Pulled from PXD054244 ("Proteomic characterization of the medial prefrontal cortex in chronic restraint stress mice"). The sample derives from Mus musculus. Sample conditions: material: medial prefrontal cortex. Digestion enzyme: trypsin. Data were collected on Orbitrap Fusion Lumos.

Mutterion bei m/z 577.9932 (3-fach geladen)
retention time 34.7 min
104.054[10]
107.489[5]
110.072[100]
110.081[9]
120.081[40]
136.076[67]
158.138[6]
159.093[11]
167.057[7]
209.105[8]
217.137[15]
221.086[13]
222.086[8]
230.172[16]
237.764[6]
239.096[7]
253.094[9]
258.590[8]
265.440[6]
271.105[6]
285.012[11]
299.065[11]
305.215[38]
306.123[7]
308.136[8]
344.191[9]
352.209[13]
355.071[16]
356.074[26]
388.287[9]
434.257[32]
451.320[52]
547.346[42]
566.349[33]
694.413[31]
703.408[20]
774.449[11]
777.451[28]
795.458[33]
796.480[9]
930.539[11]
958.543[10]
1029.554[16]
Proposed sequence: [TMTpro]-EIFTYAHDK[TMTpro] [high]
Modified residues: a TMTpro tag on the N-terminus and a TMTpro tag on K9
Elemental formula: C68[13C]14H124N14[15N]4O22
Calculated mass: 1730.9489 Da
Intensity explained: 69%
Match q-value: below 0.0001
From protein: Nuclear receptor subfamily 1 group D member 1 (Nr1d1, Q3UV55)
Organism: Mus musculus
Stretches of unproven order: none
Ions assigned:
104.054[10] (?)
107.489[5] (?)
110.072[100] (immonium H)
110.081[9] (?)
120.081[40] (immonium F)
136.076[67] (immonium Y)
158.138[6] (?)
159.093[11] (?)
167.057[7] (?)
209.105[8] (int. AH)
217.137[15] (?)
221.086[13] (?)
222.086[8] (?)
230.172[16] (?)
237.764[6] (?)
239.096[7] (?)
253.094[9] (int. HD)
258.590[8] (?)
265.440[6] (?)
271.105[6] (?)
285.012[11] (?)
299.065[11] (?)
305.215[38] (intact tag)
306.123[7] (?)
308.136[8] (?)
344.191[9] (?)
352.209[13] (y3++)
355.071[16] (?)
356.074[26] (?)
388.287[9] (?)
434.257[32] (b1+)
451.320[52] (y1+)
547.346[42] (b2+)
566.349[33] (y2+)
694.413[31] (b3+)
703.408[20] (y3+)
774.449[11] (y4+)
777.451[28] (b4-H2O+)
795.458[33] (b4+)
796.480[9] (?)
930.539[11] (?)
958.543[10] (?)
1029.554[16] (b6+)